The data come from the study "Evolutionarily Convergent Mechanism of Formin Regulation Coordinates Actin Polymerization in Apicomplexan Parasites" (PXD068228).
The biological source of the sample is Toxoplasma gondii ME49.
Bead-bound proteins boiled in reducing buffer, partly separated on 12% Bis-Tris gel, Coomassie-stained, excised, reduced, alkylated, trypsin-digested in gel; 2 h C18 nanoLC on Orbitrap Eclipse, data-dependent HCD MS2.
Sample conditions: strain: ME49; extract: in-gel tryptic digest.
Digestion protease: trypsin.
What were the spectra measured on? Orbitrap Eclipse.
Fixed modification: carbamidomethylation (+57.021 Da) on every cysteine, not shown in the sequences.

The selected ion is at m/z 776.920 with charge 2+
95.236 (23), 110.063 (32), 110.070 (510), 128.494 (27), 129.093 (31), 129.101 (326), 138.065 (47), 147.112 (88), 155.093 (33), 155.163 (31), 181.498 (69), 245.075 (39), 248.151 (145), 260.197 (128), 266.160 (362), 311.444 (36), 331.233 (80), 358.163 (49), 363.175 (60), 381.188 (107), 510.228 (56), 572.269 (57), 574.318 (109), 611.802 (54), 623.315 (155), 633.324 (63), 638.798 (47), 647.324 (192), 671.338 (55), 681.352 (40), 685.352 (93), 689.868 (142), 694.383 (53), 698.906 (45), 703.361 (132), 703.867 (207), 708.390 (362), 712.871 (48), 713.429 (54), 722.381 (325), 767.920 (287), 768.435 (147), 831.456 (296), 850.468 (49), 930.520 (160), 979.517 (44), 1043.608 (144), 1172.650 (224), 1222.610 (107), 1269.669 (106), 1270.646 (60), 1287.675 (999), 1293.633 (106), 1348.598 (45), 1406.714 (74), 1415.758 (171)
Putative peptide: HKDELVKENEALK
Match confidence: 99%
Not ruled out: none
Elemental formula: C67H113N19O23
Monoisotopic mass: 1551.8257 Da
Share of listed intensity explained: 85%
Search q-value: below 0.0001
Protein: MSP (Major sperm protein) domain-containing protein (TGME49_318160, A0A125YLG8)
Taxon: Toxoplasma gondii
Precursor neutral mass: 1551.825 Da
Peak identities:
95.236 23 ?
110.063 32 ?
110.070 510 Imm-H
128.494 27 ?
129.093 31 ?
129.101 326 y1-H2O
138.065 47 ?
147.112 88 y1
155.093 33 ?
155.163 31 ?
181.498 69 ?
245.075 39 int DE
248.151 145 b2-H2O
260.197 128 y2
266.160 362 b2
311.444 36 ?
331.233 80 y3
358.163 49 ?
363.175 60 b3-H2O
381.188 107 b3
510.228 56 b4
572.269 57 ?
574.318 109 y5
611.802 54 b10 2+
623.315 155 b5
633.324 63 ?
638.798 47 ?
647.324 192 b11 2+
671.338 55 ?
681.352 40 ?
685.352 93 y6-H2O
689.868 142 ?
694.383 53 a6
698.906 45 ?
703.361 132 y6
703.867 207 b12 2+
708.390 362 y12 2+
712.871 48 ?
713.429 54 ?
722.381 325 b6
767.920 287 precursor-H2O 2+
768.435 147 ?
831.456 296 y7
850.468 49 b7
930.520 160 y8
979.517 44 b8
1043.608 144 y9
1172.650 224 y10
1222.610 107 b10
1269.669 106 y11-H2O
1270.646 60 y11-NH3
1287.675 999 y11
1293.633 106 b11
1348.598 45 ?
1406.714 74 b12
1415.758 171 y12